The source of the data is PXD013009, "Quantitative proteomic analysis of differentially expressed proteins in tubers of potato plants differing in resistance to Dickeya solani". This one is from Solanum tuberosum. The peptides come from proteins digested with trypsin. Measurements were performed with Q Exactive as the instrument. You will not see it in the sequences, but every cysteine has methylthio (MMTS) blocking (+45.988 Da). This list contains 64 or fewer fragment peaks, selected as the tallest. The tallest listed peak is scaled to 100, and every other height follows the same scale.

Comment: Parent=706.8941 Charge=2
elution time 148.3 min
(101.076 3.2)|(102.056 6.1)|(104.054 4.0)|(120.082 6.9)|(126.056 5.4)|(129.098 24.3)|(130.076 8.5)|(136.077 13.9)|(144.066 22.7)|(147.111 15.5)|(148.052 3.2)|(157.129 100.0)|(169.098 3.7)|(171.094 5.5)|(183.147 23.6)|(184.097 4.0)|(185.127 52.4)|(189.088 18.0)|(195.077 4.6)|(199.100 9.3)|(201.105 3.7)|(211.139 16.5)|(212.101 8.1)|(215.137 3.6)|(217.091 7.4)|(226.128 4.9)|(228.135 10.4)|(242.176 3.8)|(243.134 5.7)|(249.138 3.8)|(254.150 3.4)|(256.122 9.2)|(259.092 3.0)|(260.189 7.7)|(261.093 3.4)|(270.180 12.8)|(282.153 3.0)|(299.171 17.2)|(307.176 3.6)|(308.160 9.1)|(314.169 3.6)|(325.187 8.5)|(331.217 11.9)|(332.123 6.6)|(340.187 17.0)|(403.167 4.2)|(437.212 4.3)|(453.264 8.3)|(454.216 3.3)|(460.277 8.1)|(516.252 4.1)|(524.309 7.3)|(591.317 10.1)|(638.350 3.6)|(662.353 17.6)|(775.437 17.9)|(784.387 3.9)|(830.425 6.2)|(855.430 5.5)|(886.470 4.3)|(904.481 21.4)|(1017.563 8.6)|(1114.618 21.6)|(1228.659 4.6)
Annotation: 147.111 y1 +K, 460.277 y4 +EAL, 591.317 y5 +M, 662.353 y6 +A, 775.437 y7 +L, 904.481 y8 +E, 1017.563 y9 +L, 1114.618 y10 +P, 1228.659 y11 +N, 185.127 b2 +AI, 299.171 b3 +N, 638.350 b6 +PLE, 886.470 y8-H2O, 314.169 internal ELA, 325.187 internal INP, 340.187 internal PLE, 403.167 internal AMEA, 524.309 internal PLELA, 102.056 E immonium, 104.054 M immonium
Peptide: AINPLELAMEALK
Estimated confidence: very high
Mods: none
Molecular formula: C63H109N15O19S
Theoretical neutral mass: 1411.7745 Da
Intensity explained: 37%
Bond coverage: 9 of 12
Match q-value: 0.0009
Neutral mass: 1411.774 Da